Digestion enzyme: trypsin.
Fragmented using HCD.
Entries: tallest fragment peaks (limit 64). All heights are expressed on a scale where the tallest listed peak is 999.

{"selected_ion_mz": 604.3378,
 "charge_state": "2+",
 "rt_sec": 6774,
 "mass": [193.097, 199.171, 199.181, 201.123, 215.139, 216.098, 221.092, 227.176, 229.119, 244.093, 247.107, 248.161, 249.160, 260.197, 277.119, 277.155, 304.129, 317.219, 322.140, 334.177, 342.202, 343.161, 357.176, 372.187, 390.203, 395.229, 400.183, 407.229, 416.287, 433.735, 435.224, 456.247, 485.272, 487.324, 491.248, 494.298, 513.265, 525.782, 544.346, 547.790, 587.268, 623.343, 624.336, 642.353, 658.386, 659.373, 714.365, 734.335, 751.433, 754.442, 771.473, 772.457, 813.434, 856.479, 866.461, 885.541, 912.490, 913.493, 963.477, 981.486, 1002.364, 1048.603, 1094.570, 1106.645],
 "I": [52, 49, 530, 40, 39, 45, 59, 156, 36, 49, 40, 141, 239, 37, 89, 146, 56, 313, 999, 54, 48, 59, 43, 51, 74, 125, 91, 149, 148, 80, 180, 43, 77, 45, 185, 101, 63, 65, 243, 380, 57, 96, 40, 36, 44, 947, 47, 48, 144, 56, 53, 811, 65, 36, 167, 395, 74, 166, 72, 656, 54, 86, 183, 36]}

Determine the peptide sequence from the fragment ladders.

The precursor m/z of 604.3378 at charge 2+ translates to a neutral mass of 1206.661 Da.

y ladder from the C-terminus, baseline water + proton = 19.018:
y2 248.161: +229.143 = a gap consistent with K + T
y3 395.229: +147.068 = F
y4 494.298: +99.069 = V
y5 623.343: +129.045 = E
y6 751.433: +128.090 = K
y7 866.461: +115.028 = D
y8 981.486: +115.025 = D
y9 1094.570: +113.084 = L/I
Delta mass, final y ion to intact peptide (MH+): 113.10 = L/I

Here is the b series, read from the N-terminus and starting from a proton (1.007):
b2 227.176: +226.169 = possibly L/I + L/I
b3 342.202: +115.026 = D
b(n) 714.365: +372.163 = possibly W + W
b(n) 813.434: +99.069 = V
Gap between the last b ion and the whole peptide (MH+, less water): 376.22 = residues left unassigned

These singly charged ions give only part of the sequence: LLDDKEVF[gap 229.143]. L is written for L/I.

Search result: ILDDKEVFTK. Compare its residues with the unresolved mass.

229.143 Da is TK, whose residues add up to 229.143.
Peptide mass: 1206.650 Da (calculated).

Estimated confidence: 0.90
Fragment ions:
981.486 → y8+
199.181 → a2+
547.790 → y9++
491.248 → y8++
1094.570 → y9+
866.461 → y7+
227.176 → b2+
751.433 → y6+
248.161 → y2+
395.229 → y3+
494.298 → y4+
623.343 → y5+
433.735 → y7++
963.477 → y8-H2O+
813.434 → b7+
342.202 → b3+
714.365 → b6+